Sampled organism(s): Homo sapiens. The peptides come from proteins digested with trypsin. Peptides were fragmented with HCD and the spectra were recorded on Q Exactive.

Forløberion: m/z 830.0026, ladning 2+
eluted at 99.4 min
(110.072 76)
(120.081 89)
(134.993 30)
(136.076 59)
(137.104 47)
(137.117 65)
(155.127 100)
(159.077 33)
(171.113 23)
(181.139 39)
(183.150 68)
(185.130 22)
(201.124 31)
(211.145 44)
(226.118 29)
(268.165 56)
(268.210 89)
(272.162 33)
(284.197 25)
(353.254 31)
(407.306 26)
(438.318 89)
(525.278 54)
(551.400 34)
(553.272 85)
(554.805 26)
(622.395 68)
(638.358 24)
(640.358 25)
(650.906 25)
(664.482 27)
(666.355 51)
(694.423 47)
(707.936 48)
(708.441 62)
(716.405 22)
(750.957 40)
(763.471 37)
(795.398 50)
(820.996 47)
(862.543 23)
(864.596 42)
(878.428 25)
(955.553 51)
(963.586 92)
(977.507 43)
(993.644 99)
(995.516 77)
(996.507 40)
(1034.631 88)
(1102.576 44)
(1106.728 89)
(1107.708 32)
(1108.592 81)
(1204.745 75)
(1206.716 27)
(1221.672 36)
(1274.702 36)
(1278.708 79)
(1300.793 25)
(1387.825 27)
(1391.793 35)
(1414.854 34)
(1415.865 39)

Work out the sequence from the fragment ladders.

The precursor at m/z 830.0026, charge 2+, has a neutral mass of 1657.991 Da.

y series, read from the C-terminus, beginning at water plus a proton (19.018):
y1 155.127: +136.109 = K(+8.01)
y2 268.210: +113.083 = L/I
y4 438.318: +170.108 = perhaps A + V, or G + L/I (order unknown)
y5 551.400: +113.082 = L/I
y6 664.482: +113.082 = L/I
y8 864.596: +200.114 = perhaps L/I + S, or T + V (order unknown)
y9 993.644: +129.048 = E
y10 1106.728: +113.084 = L/I
y12 1300.793: +194.065 = perhaps G + H (order unknown)
y13 1387.825: +87.032 = S
Subtracting the last y ion from MH+: 271.17 = unidentified residues

b ions read from the N-terminal end; the starting point is a proton (1.007):
b2 159.077: +158.070 = perhaps A + S, or G + T (order unknown)
b3 272.162: +113.085 = L/I
b? 553.272: +281.110 = unidentified residues
b? 666.355: +113.083 = L/I
b? 795.398: +129.043 = E
b? 995.516: +200.118 = perhaps L/I + S, or T + V (order unknown)
b? 1108.592: +113.076 = L/I
b? 1221.672: +113.080 = L/I
b? 1278.708: +57.036 = G
b? 1391.793: +113.085 = L/I
MH+ minus water minus the last b ion: 249.19 = unidentified residues

Partial sequence: (158.070 Da)LS(194.065 Da)LE(200.118 Da)LLGLLK(+8). I and L are not distinguished.

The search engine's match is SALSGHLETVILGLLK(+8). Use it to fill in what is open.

158.070: SA, 158.069 by calculation
194.065: GH, 194.080 by calculation
200.118: TV, 200.116 by calculation
Its calculated mass is 1657.986 Da, and the precursor gives 1657.991.

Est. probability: 99%
Identified fragments:
* 110.072 = H immonium
* 137.117 = y1-H2O
* 155.127 = y1
* 159.077 = b2
* 171.113 = int(LG)
* 185.130 = int(AL)
* 201.124 = int(LS)
* 268.210 = y2
* 272.162 = b3
* 284.197 = int(ILG)
* 438.318 = y4
* 525.278 = a6
* 551.400 = y5
* 553.272 = b6
* 554.805 = b11^2
* 622.395 = y11^2
* 638.358 = a7
* 650.906 = y12^2
* 664.482 = y6
* 666.355 = b7
* 694.423 = y13^2
* 750.957 = y14^2
* 795.398 = b8
* 820.996 = p-H2O^2
* 864.596 = y8
* 878.428 = b9-H2O
* 977.507 = b10-H2O
* 993.644 = y9
* 995.516 = b10
* 1106.728 = y10
* 1108.592 = b11
* 1221.672 = b12
* 1278.708 = b13
* 1300.793 = y12
* 1387.825 = y13
* 1391.793 = b14